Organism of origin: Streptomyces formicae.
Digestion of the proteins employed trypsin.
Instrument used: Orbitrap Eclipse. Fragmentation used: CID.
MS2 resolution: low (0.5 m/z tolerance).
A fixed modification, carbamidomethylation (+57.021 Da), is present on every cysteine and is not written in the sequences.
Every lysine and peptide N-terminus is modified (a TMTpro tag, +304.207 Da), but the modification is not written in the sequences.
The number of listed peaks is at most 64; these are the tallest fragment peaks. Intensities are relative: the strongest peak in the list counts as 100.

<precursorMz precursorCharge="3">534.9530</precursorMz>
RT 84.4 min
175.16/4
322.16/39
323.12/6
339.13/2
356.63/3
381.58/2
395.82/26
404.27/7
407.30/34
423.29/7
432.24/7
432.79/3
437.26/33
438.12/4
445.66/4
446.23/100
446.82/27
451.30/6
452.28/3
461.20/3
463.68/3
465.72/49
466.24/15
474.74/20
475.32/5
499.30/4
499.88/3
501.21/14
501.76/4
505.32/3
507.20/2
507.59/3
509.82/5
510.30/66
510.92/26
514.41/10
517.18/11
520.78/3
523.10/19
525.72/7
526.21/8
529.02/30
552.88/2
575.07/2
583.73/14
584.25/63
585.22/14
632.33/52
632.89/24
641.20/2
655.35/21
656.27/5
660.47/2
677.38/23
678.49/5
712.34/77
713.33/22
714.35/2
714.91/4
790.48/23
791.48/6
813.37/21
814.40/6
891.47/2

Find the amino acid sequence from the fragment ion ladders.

The 3+ precursor ion, m/z 534.9530, has neutral mass 1601.837 Da.

y-ion ladder, read starting at the C-terminus, from H2O plus a proton (19.018):
y1 175.16: +156.14 = R
y2 322.16: +147.00 = F
y3 437.26: +115.10 = D
y4 584.25: +146.99 = F
y5 655.35: +71.10 = A
y6 712.34: +56.99 = G
y7 813.37: +101.03 = T
The gap from the last y ion to the whole peptide (MH+) is 789.47, which corresponds to a gap (residues unknown)

From the N-terminus, the b series, with one proton (1.007) as its origin:
b1 404.27: +403.26 = V with the terminal +304.21
b2 505.32: +101.05 = T
b4 677.38: +172.06 = maybe A + T, or D + G; order not shown
b5 790.48: +113.10 = L/I
b6 891.47: +100.99 = T

Putting the steps together: VT[172.06]LTGAFDFR. This is not a full sequence. L stands for leucine or isoleucine, which have the same mass.

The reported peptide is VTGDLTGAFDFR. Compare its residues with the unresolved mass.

172.06: GD, 172.048 by calculation
Peptide mass: 1601.837 Da (calculated).

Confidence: 99%
What each peak is: 175.16 y(1) | 322.16 y(2) | 356.63 y(6)^2 | 395.82 b(5)^2 | 404.27 b(1) | 407.30 y(7)^2 | 437.26 y(3) | 438.12 y(3) isotope | 446.23 b(6)^2 | 463.68 y(8)^2 | 465.72 b(7)-H2O^2 | 474.74 b(7)^2 | 501.21 b(8)-H2O^2 | 505.32 b(2) | 510.30 b(8)^2 | 529.02 parent-H2O^3 | 583.73 b(9)^2 | 584.25 y(4) | 585.22 y(4) isotope | 632.33 b(10)-H2O^2 | 655.35 y(5) | 656.27 y(5) isotope | 677.38 b(4) | 678.49 b(4) isotope | 712.34 y(6) | 713.33 y(6) isotope | 714.91 b(11)^2 | 790.48 b(5) | 791.48 b(5) isotope | 813.37 y(7) | 814.40 y(7) isotope | 891.47 b(6)